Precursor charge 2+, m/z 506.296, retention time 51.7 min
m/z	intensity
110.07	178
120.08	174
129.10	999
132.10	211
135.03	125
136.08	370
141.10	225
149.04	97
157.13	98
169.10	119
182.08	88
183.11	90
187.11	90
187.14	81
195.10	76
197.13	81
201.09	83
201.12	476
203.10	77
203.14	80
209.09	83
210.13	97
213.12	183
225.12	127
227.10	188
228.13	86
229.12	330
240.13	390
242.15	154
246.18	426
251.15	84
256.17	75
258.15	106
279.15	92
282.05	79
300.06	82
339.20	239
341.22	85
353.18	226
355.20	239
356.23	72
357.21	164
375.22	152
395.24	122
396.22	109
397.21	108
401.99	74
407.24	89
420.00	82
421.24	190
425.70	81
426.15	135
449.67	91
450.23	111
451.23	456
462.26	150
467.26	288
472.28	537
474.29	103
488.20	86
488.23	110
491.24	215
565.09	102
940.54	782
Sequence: APQLQVEKV
Conf.: secure, 98%
Chemical formula: C45H78N12O14
Calculated mass: 1010.5760 Da
Intensity explained: 19%
Bond coverage: 5 of 8
Taxon: Homo sapiens
Precursor neutral mass: 1010.577 Da
Assignments:
* 940.54 = y8
* 246.18 = y2
* 141.10 = a2
* 357.21 = y3-H2O
* 375.22 = y3
* 462.26 = y8-NH3^2+
* 169.10 = b2
* 474.29 = y4
* 279.15 = b3-H2O

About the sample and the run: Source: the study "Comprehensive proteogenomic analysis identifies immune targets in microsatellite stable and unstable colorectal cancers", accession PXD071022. The material is from Homo sapiens. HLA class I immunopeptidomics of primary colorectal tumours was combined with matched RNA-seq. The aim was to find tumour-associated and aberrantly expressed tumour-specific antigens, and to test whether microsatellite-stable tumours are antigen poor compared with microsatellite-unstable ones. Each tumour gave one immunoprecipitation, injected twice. Sample conditions: material: primary tumor tissue (large intestine); clinical group: mucinous adenocarcinoma; extract: HLA class I peptides (W6/32 immunoprecipitation). Protease treatment was omitted before the peptides were measured. Instrument used: Orbitrap Ascend.